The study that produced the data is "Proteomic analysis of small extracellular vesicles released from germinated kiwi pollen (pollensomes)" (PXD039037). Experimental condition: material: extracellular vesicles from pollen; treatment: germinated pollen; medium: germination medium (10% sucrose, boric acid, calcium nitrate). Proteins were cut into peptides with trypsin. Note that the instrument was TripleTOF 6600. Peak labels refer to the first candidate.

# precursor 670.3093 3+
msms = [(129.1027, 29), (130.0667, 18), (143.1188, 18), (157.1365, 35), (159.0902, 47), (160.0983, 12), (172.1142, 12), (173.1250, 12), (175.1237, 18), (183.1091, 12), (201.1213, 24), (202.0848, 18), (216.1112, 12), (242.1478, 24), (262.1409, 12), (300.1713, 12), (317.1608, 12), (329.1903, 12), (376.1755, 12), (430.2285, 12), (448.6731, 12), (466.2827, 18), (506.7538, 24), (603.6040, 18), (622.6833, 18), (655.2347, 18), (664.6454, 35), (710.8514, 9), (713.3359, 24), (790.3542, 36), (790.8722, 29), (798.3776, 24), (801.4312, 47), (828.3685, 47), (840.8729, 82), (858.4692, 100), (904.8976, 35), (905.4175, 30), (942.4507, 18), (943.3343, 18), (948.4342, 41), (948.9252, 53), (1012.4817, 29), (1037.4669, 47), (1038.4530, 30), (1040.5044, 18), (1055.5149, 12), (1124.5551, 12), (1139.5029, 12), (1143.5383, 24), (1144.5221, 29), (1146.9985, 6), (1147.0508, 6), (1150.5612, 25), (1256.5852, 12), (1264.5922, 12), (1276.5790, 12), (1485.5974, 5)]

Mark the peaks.
- y3 +YKR, 466.2827
- y5 +SC[Carbamidomethyl], 713.3359
- y6 +D, 828.3685
- y8 +AL, 1012.4817
- y8(2+), 506.7538
- y9 +M, 1143.5383
- y12(2+) +C[Carbamidomethyl]YL, 790.3542
- y13(2+) +T, 840.8729
- y14(2+) +Q, 904.8976
- y14(3+), 603.6040
- y15(2+) +S, 948.4342
- b2 +LS, 201.1213
- b4 +QT, 430.2285
- a2, 173.1250
- parent-17(3+), 664.6454

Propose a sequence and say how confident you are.
LSQTC[Carbamidomethyl]YLMALDSC[Carbamidomethyl]YKR, high, 90%